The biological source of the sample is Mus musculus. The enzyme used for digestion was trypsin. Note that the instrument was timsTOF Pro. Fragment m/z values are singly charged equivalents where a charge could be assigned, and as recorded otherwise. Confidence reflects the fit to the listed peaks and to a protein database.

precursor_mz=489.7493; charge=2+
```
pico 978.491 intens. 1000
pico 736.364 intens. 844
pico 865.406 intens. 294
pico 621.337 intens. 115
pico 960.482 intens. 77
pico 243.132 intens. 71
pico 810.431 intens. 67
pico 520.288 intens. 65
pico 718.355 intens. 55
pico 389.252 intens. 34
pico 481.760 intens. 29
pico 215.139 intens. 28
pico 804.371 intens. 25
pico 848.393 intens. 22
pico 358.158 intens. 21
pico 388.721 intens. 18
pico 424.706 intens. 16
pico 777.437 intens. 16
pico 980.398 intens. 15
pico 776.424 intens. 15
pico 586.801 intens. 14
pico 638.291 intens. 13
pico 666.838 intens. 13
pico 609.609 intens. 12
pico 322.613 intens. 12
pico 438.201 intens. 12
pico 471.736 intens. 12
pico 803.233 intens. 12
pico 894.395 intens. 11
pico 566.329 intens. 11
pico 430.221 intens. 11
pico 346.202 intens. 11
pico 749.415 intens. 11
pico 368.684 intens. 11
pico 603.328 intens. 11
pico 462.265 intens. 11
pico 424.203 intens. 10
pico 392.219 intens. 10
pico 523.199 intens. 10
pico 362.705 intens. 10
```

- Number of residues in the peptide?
  Residues: 7.

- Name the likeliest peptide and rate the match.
  LEDTMK(+86.04)R (fairly confident, 90%)

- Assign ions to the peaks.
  {"y2": 389.252, "y3": 520.288, "y4": 621.337, "y5": 736.364, "y5++": 368.684, "y6": 865.406, "b2": 243.132, "b3": 358.158, "b6": 804.371, "y4-H2O": 603.328, "y5-H2O": 718.355, "y6-NH3": 848.393, "y6-H2O++": 424.203, "a2": 215.139, "precursor": 978.491}

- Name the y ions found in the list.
  y2, y3, y4, y5 and y6.

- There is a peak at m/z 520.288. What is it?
  The peak at m/z 520.288 is the ion y3, which here means the last 3 residues (MKR), charge 1+.

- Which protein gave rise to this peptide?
  Carnitine O-palmitoyltransferase 2, mitochondrial (Cpt2, P52825), residues 57 to 63.

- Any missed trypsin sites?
  Zero missed sites.